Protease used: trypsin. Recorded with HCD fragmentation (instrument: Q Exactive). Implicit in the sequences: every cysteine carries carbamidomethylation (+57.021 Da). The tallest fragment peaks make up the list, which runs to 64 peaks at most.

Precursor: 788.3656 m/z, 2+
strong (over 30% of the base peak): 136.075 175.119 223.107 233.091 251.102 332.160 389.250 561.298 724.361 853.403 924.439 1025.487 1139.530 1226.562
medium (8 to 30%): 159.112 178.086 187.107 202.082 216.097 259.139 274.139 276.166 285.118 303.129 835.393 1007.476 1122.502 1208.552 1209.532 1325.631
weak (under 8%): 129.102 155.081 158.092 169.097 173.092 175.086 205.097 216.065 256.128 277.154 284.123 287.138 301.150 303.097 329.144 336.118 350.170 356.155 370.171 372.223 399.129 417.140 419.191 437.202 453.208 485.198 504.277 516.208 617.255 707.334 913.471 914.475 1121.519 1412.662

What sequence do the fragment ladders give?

The precursor at m/z 788.3656, charge 2+, has a neutral mass of 1574.717 Da.

Starting from water plus a proton (19.018), the y series reads from the C-terminus:
y1 175.119: +156.101 = R
y2 276.166: +101.047 = T
y3 389.250: +113.084 = L/I
y4 504.277: +115.027 = D
y5 561.298: +57.021 = G
y6 724.361: +163.063 = Y
y7 853.403: +129.042 = E
y8 924.439: +71.036 = A
y9 1025.487: +101.048 = T
y10 1139.530: +114.043 = N
y11 1226.562: +87.032 = S
y12 1325.631: +99.069 = V
y13 1412.662: +87.031 = S
Gap between the last y ion and the whole peptide (MH+): 163.06 = Y

From the N-terminus, the b series, with one proton (1.007) as its origin:
b2 251.102: +250.095 = a gap, perhaps S + Y
b3 350.170: +99.068 = V
b4 437.202: +87.032 = S

The match is the peptide YSVSNTAEYGDLTR. Its calculated mass is 1574.721 Da. Caveat: nothing in these steps tells L from I.

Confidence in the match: 99%
Labelled peaks: 136.08 Imm-Y, 1226.56 y11, 924.44 y8, 724.36 y6, 389.25 y3, 251.10 b2, 233.09 b2-18, 1025.49 y9, 223.11 a2, 853.40 y7, 561.30 y5, 1139.53 y10, 175.12 y1, 332.16 b3-18, 159.11 internal SV-28, 187.11 internal SV, 1325.63 y12, 1209.53 y11-17, 303.13 internal SNT, 276.17 y2, 202.08 internal SN, 285.12 internal SNT-18, 1208.55 y11-18, 1122.50 y10-17, 216.10 internal NT, 259.14 y2-17, 274.14 internal SVS, 1007.48 y9-18, 835.39 y7-18, 1412.66 y13, 1121.52 y10-18, 504.28 y4, 256.13 internal SVS-18, 419.19 b4-18, 336.12 internal YGD, 169.10 internal SV-18, 437.20 b4, 155.08 internal TA-18, 301.15 internal VSN, 707.33 y6-17, 350.17 b3, 158.09 y1-17, 173.09 internal TA, 372.22 y3-17